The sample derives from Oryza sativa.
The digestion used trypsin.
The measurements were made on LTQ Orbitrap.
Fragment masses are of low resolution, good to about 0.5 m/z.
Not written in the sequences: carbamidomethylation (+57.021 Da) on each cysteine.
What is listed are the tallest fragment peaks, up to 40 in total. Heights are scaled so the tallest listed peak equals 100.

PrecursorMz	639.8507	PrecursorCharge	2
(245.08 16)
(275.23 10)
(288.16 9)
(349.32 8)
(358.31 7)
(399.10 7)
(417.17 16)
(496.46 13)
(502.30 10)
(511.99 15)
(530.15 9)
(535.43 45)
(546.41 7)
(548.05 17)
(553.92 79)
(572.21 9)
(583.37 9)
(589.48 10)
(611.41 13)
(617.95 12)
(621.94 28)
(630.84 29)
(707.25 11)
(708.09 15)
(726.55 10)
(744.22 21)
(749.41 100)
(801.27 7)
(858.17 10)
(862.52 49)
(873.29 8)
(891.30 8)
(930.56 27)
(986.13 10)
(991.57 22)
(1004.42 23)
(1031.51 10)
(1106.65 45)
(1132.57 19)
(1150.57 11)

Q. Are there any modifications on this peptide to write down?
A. None.

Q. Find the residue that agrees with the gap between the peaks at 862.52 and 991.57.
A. Subtraction gives 129.05, which matches the residue mass of glutamate (E) (129.04).

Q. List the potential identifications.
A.
1. TADEIVDFIKK (confident)

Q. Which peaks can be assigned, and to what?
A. 275.23 (y2+), 535.43 (y4+), 749.41 (y6+), 862.52 (y7+), 991.57 (y8+), 496.46 (y8++), 1106.65 (y9+), 553.92 (y9++), 589.48 (y10++), 288.16 (b3+), 417.17 (b4+), 530.15 (b5+), 744.22 (b7+), 891.30 (b8+), 1004.42 (b9+), 1132.57 (b10+), 399.10 (b4-H2O+), 873.29 (b8-H2O+), 630.84 (p-H2O++)

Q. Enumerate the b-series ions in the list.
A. b3, b4, b5, b7, b8, b9 and b10.

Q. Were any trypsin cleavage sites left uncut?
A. Yes; the enzyme missed 1, after K10.

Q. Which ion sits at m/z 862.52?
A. Assignment for m/z 862.52: y7+, i.e. the last 7 residues (IVDFIKK), charge 1+.